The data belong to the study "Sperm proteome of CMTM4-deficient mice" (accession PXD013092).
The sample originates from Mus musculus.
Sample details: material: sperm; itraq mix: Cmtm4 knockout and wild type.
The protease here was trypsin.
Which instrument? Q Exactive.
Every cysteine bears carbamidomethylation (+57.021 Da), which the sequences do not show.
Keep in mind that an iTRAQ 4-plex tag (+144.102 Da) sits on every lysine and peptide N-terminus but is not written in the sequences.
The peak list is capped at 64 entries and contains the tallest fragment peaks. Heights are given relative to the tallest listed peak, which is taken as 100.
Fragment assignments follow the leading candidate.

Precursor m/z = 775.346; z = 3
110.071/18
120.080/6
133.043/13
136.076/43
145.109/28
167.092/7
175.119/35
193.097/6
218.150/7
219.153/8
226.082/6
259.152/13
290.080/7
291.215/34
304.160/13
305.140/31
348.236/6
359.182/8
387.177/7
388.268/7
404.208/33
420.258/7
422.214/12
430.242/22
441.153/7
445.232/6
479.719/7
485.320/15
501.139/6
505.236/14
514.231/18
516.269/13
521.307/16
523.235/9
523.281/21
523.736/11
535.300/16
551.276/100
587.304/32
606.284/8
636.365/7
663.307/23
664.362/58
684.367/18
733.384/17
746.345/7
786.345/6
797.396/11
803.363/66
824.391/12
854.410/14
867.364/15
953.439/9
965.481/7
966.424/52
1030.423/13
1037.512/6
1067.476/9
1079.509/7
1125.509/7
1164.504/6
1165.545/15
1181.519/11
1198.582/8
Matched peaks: 175.119: y1+, 304.160: y2+, 505.236: y4+, 606.284: y5+, 663.307: y6+, 867.364: y8+, 1030.423: y9+, 305.140: b1+, 404.208: b2+, 551.276: b3+, 664.362: b4+, 824.391: b5+, 953.439: b6+, 1067.476: b7+, 1181.519: b8+, 746.345: y7-CH4SO+, 803.363: y8-CH4SO+, 966.424: y9-CH4SO+, 1079.509: y10-CH4SO+, 1125.509: y10-H2O+, 523.281: a3+, 636.365: a4+, 290.080: internal CE, 120.080: imm F, 133.043: imm C(cam), 136.076: imm Y, 145.109: whole tag
Candidates, best first:
#1 CVFICENNLYGM[Oxidation]GTSNER (prob. 99%)
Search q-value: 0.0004
Protein match: Pyruvate dehydrogenase E1 component subunit alpha, testis-specific form, mitochondrial (Pdha2, P35487)
Location: 219-236
Protein's organism: Mus musculus
Cleavage: one end was not made by the enzyme
Residues the ladder does not order: G11-M12, S15-N16